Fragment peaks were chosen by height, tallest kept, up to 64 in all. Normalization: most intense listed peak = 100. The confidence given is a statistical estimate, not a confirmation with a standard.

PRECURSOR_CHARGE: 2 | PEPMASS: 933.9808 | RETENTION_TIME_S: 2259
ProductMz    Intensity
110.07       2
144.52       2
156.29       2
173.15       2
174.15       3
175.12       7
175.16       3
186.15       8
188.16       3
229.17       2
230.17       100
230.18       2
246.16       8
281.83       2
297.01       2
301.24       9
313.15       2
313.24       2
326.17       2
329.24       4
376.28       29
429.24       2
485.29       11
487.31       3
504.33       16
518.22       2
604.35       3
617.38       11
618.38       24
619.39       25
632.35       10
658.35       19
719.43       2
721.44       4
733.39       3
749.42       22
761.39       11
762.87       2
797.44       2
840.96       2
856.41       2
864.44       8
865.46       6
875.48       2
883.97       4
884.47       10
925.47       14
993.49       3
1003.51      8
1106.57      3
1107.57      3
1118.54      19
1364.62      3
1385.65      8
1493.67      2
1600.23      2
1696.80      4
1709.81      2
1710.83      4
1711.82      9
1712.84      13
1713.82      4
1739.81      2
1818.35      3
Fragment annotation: 230.17 -> tag ion; 376.28 -> y(1); 618.38 -> y(3); 749.42 -> y(4); 1118.54 -> b(7); 504.33 -> y(2); 925.47 -> precursor-17^2; 761.39 -> b(4); 632.35 -> b(3); 864.44 -> y(5); 1003.51 -> b(6); 487.31 -> y(2)-17; 1107.57 -> y(7) isotope; 1106.57 -> y(7); 733.39 -> a(4); 993.49 -> y(6); 604.35 -> a(3)
Possible identities:
* (tmt)-SSK(succ)ELEDMNQK(tmt): 0.90
Error: +1.3 ppm | Order taken from the database: S1-K3

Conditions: The sample derives from Mus musculus. The sample: strain: C57BL/6 background; material: tibialis anterior muscle; health: mixed: healthy and Duchenne muscular dystrophy models; time: 16 weeks of age; multiplexed genotypes: wild type, mdx, mdx52 (3 mice each); fraction: IEF fraction 16. Protease for the digest: trypsin. Fragmentation by HCD; spectra measured on Q Exactive.